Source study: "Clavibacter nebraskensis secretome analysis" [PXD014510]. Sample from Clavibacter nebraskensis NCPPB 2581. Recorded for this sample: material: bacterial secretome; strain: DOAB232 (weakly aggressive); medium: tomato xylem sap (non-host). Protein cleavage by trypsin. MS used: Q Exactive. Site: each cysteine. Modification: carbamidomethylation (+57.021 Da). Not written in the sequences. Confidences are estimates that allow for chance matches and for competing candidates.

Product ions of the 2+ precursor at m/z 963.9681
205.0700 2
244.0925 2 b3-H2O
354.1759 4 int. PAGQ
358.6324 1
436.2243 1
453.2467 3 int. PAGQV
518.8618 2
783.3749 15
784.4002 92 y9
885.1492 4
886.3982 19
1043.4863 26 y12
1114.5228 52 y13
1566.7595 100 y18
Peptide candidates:
- SSSVPAGQVAGSDPGAGANAAR (weak)